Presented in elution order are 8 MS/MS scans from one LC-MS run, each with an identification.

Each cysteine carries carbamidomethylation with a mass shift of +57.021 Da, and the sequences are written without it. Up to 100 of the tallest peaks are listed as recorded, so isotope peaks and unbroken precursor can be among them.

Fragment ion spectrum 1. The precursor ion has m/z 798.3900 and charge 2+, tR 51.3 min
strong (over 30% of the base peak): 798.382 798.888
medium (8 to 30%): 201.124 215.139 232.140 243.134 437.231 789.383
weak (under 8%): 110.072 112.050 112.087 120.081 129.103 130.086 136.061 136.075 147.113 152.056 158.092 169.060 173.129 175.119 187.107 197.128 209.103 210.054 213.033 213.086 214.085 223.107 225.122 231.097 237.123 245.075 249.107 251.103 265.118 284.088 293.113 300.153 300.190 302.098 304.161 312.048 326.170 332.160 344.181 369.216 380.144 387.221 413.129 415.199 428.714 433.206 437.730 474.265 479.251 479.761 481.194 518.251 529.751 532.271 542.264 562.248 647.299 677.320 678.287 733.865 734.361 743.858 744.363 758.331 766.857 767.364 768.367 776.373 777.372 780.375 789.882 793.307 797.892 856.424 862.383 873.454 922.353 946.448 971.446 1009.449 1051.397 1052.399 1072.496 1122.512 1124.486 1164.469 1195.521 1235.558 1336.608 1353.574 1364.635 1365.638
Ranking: {"ELTYTDNREIEGR": "firm"}
Identified fragments: y1 (175.12), y2 (232.14), y4 (474.27), y7 (873.45), y7²⁺ (437.23), y11²⁺ (677.32), y12²⁺ (733.87), b2 (243.13), b3 (344.18), b9 (1122.51), b11 (1364.64), y1-NH3 (158.09), y7-NH3 (856.42), y7-NH3²⁺ (428.71), y8-NH3 (971.45), y9-NH3 (1072.50), y10-NH3 (1235.56), y11-NH3 (1336.61), b2-H2O (225.12), b3-H2O (326.17), a2 (215.14), p-H2O²⁺ (789.38), p²⁺ (798.38), internal-TY-CO (237.12), internal-TY (265.12), internal-IEG (300.15), internal-YTD (380.14), internal-LTYT (479.25), internal-TYTD (481.19), imm R-NH3 (112.09), imm Y (136.08), y7²⁺+i (437.73), y12²⁺+i (734.36), p-H2O²⁺+i (789.88), p²⁺+i (798.89), b11+i (1365.64)

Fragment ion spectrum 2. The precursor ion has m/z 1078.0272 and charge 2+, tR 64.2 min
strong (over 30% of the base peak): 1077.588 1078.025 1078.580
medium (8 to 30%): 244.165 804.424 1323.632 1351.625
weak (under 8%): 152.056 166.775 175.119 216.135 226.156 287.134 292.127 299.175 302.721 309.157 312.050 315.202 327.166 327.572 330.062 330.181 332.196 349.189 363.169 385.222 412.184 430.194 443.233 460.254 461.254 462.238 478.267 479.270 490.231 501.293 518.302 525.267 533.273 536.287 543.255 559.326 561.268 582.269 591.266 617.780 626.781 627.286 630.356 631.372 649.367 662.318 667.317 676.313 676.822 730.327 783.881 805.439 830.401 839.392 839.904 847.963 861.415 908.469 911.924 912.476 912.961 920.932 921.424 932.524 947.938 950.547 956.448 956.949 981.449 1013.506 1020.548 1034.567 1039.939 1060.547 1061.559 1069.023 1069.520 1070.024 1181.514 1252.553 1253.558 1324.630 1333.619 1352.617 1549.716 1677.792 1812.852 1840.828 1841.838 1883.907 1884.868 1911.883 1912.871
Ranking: {"ESDELRHNAEAVPTQYAPK": "firm"}
Identified fragments: y2 (244.17), y3 (315.20), y4 (478.27), y7 (804.42), y15²⁺ (847.96), y16²⁺ (912.48), y18²⁺ (1013.51), b6 (730.33), b8 (981.45), b10 (1181.51), b10²⁺ (591.27), b11 (1252.55), b11²⁺ (626.78), b12 (1351.63), b12²⁺ (676.31), b14 (1549.72), b15 (1677.79), b15²⁺ (839.39), b16 (1840.83), b16²⁺ (920.93), b17 (1911.88), b17²⁺ (956.45), y2-H2O (226.16), y4-H2O (460.25), b11-H2O²⁺ (617.78), b12-H2O (1333.62), b12-H2O²⁺ (667.32), b15-H2O²⁺ (830.40), b16-H2O²⁺ (911.92), b17-NH3²⁺ (947.94), a12 (1323.63), a16 (1812.85), p-H2O²⁺ (1069.02), p²⁺ (1078.03), internal-QY (292.13), internal-PTQ-H2O (309.16), internal-PTQ (327.17), internal-QYA (363.17), internal-PTQY (490.23), internal-PTQYA (561.27), y4+i (479.27), b11²⁺+i (627.29), b17²⁺+i (956.95), p-H2O²⁺+i (1069.52), p-H2O²⁺+2i (1070.02), b11+i (1253.56), a12+i (1324.63), b12+i (1352.62), b16+i (1841.84), b17+i (1912.87)

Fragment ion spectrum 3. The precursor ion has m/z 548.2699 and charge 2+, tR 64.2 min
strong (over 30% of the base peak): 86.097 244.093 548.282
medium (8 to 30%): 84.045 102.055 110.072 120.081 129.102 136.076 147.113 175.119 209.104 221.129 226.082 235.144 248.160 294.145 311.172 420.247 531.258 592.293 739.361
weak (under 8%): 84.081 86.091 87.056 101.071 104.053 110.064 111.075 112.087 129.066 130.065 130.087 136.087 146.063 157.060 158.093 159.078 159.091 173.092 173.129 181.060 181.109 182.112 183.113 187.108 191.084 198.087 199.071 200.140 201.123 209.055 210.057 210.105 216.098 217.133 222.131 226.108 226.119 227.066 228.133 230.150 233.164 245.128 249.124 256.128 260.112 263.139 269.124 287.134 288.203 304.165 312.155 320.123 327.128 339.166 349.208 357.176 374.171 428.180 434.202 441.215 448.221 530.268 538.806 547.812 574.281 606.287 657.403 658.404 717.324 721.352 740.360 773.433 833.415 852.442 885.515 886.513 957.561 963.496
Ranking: {"ENIFGDATTK": "firm"}
Identified fragments: y1 (147.11), y2 (248.16), y3 (349.21), y4 (420.25), y6 (592.29), y7 (739.36), y8 (852.44), b2 (244.09), b3 (357.18), y1-H2O (129.10), y1-NH3 (130.09), y2-H2O (230.15), y6-H2O (574.28), y7-H2O (721.35), b2-H2O (226.08), b2-NH3 (227.07), b3-H2O (339.17), a1 (102.06), a2 (216.10), internal-FGD (320.12), imm E-H2O (84.05), imm K-NH3 (84.08), imm L/I (86.10), imm N (87.06), imm F (120.08), y7+i (740.36)

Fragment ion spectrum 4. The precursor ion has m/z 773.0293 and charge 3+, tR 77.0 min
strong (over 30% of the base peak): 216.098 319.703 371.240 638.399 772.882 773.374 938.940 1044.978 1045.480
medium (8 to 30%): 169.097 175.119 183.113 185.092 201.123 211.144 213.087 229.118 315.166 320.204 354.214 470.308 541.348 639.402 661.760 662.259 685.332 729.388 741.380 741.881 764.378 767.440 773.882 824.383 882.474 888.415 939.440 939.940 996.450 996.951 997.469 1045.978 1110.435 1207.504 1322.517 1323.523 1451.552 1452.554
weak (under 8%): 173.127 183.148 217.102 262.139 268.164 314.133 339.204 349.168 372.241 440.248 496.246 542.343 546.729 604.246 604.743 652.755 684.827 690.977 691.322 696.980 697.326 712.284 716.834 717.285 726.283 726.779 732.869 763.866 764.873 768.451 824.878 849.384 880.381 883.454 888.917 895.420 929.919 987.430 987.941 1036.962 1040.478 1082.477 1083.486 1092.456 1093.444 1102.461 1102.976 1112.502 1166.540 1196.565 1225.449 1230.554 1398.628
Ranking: {"LDPDTQSRYEDDDEPAVPVR": "firm"}
Identified fragments: y1 (175.12), y3 (371.24), y4 (470.31), y5 (541.35), y6 (638.40), y6²⁺ (319.70), y7 (767.44), y8 (882.47), y14²⁺ (824.38), y15²⁺ (888.42), y16²⁺ (938.94), y17²⁺ (996.45), y18²⁺ (1044.98), b2 (229.12), y3-NH3 (354.21), b8-H2O (895.42), a2 (201.12), internal-PA (169.10), internal-DP-CO (185.09), internal-DP (213.09), internal-QS (216.10), internal-PAV (268.16), internal-PDT (314.13), internal-QS+i (217.10), y6²⁺+i (320.20), y3+i (372.24), y6+i (639.40), y14²⁺+i (824.88), y15²⁺+i (888.92), y16²⁺+i (939.44), y16²⁺+2i (939.94), y17²⁺+i (996.95), y18²⁺+i (1045.48), y18²⁺+2i (1045.98)

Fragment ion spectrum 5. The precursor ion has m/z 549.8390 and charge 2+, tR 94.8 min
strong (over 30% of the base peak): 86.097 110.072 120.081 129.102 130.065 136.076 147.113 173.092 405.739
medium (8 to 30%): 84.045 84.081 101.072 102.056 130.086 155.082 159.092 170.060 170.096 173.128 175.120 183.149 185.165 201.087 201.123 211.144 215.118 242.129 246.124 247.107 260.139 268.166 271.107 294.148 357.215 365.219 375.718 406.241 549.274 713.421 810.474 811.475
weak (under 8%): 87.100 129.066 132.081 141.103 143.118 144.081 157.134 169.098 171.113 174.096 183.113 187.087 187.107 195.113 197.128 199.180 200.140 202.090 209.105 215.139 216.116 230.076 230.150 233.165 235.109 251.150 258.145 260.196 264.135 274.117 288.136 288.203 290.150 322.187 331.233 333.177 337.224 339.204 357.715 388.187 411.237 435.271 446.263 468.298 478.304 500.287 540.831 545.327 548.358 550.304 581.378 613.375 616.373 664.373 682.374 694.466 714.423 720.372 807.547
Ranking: {"QYLLLHALK": "firm"}
Identified fragments: y1 (147.11), y2 (260.20), y3 (331.23), y4 (468.30), y5 (581.38), y6 (694.47), y7 (807.55), y1-H2O (129.10), y1-NH3 (130.09), b2-H2O (274.12), b3-NH3 (388.19), b4-H2O (500.29), b5-H2O (613.38), b6-H2O²⁺ (375.72), b7-H2O²⁺ (411.24), a1 (101.07), a2 (264.14), p-H2O²⁺ (540.83), internal-LHA (322.19), internal-LLHA (435.27), imm Q-NH3 (84.05), imm K-NH3 (84.08), imm L/I (86.10), imm H (110.07), imm Y (136.08), imm L/I+i (87.10)

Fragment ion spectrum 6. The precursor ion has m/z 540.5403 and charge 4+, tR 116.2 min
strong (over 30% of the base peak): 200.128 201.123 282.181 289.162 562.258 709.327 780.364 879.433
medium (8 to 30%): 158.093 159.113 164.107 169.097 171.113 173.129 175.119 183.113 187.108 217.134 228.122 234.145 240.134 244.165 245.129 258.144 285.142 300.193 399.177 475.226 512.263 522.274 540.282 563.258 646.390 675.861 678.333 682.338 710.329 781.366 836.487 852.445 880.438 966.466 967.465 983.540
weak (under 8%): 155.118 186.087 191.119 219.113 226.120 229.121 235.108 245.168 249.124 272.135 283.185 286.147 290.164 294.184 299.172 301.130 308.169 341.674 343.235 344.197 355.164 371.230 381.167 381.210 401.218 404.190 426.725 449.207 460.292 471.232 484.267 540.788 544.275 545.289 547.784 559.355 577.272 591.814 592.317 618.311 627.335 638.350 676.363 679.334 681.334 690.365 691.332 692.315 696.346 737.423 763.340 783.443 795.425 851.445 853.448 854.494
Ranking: {"HFNIPSLPAAQEAHSVALTR": "good"}
Identified fragments: y1 (175.12), y4 (460.29), y5 (559.36), y6 (646.39), y7 (783.44), y8 (854.49), y9 (983.54), y11²⁺ (591.81), y12²⁺ (627.34), y13²⁺ (675.86), b3 (399.18), b4 (512.26), b6 (696.35), y1-NH3 (158.09), y8-H2O (836.49), y10-NH3²⁺ (547.78), b3-H2O (381.17), b6-H2O (678.33), a4 (484.27), y11²⁺+i (592.32), y13²⁺+i (676.36), b6-H2O+i (679.33)

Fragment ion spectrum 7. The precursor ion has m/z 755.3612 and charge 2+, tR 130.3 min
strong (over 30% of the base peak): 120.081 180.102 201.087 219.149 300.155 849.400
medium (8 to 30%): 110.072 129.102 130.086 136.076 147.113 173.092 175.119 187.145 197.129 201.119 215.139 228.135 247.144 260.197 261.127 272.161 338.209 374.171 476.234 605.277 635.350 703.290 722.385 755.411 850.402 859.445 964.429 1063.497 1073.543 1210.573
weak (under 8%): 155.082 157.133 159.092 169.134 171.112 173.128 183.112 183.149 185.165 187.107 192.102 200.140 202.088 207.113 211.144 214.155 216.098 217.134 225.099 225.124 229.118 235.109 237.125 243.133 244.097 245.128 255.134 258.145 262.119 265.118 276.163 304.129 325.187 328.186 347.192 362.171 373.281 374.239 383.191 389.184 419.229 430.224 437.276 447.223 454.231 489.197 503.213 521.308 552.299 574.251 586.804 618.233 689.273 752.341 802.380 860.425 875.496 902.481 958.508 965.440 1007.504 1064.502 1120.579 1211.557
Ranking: {"AEVFVDPFEEAEK": "firm"}
Identified fragments: y1 (147.11), y3 (347.19), y4 (476.23), y5 (605.28), y6 (752.34), y7 (849.40), y8 (964.43), y9 (1063.50), y10 (1210.57), b2 (201.09), b3 (300.16), b4 (447.22), y1-H2O (129.10), y1-NH3 (130.09), y2-H2O (258.15), a2 (173.09), a3 (272.16), a4 (419.23), internal-PF-CO (217.13), internal-VF-CO (219.15), internal-EV (229.12), internal-PF (245.13), internal-VF (247.14), internal-FVD (362.17), internal-PFE (374.17), internal-DPFE (489.20), internal-PFEE (503.21), internal-PFEEA (574.25), internal-PFEEAE (703.29), imm F (120.08), y7+i (850.40), y8+i (965.44), y9+i (1064.50)

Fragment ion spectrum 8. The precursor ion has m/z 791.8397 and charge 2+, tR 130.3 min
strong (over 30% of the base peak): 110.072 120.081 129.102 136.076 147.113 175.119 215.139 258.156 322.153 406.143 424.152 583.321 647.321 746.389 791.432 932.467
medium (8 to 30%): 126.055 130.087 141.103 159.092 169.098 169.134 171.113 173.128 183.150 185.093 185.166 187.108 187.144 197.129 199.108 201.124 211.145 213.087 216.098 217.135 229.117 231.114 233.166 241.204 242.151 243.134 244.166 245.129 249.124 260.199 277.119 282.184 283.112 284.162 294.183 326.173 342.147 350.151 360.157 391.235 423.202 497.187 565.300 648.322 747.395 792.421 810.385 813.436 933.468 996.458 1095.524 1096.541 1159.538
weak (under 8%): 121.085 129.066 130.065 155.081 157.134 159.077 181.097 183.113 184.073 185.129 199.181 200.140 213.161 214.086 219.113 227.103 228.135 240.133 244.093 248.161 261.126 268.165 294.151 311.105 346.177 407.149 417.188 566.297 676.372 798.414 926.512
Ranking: {"EFM[+15.9949]YWYPIDM[+15.9949]R": "firm"}
Identified fragments: y1 (175.12), y2 (322.15), y5 (647.32), y6 (810.39), y7 (996.46), y8 (1159.54), b2 (277.12), b3 (424.15), y2-CH4SO (258.16), y5-CH4SO (583.32), y6-CH4SO (746.39), y7-CH4SO (932.47), y8-CH4SO (1095.52), b3-CH4SO (360.16), b3-H2O (406.14), a2 (249.12), internal-PID (326.17), internal-M[+15.9949]YW (497.19), imm F (120.08), imm Y (136.08), imm W (159.09), imm F+i (121.09), b3-H2O+i (407.15), y5+i (648.32), y6-CH4SO+i (747.40), y7-CH4SO+i (933.47)

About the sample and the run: The study's record names Caenorhabditis elegans and Homo sapiens. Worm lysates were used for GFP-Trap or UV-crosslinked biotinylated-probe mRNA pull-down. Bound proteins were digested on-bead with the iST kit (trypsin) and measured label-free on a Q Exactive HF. Protease: trypsin. Acquired on Q Exactive HF with HCD.